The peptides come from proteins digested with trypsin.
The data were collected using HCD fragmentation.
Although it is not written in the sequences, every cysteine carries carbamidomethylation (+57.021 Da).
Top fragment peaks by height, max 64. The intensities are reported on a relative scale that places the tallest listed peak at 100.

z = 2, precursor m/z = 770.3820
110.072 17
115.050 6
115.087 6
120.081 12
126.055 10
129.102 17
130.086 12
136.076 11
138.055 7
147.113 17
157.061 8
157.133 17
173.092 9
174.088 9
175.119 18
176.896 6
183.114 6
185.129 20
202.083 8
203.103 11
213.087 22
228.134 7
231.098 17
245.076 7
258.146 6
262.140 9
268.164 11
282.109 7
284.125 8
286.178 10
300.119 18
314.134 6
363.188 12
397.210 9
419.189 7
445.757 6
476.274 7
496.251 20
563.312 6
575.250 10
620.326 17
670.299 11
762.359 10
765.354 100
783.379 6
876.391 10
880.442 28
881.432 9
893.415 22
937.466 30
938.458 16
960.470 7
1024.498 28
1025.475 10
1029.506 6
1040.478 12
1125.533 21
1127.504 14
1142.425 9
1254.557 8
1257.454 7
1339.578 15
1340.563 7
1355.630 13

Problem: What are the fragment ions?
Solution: 937.466 = y9, 880.442 = y8, 1024.498 = y10, 1125.533 = y11, 185.129 = b2, 147.113 = y1, 129.102 = y1-H2O, 620.326 = y6, 157.133 = a2, 1355.630 = y13, 130.086 = y1-NH3, 363.188 = y3, 268.164 = b3-H2O, 136.076 = imm Y, 286.178 = b3, 262.140 = y2, 397.210 = b4-H2O, 476.274 = y4, 563.312 = y5, 258.146 = internal-GSL, 783.379 = y7

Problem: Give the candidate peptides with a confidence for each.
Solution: IATETSGPYGSLTDK (firm)
Another precursor seems to contribute: NSPDSFQPGDYASR [z=2] - 175.119 = y1, 202.083 = b2, 496.251 = y4, 765.354 = y7, 893.415 = y8, 1040.478 = y9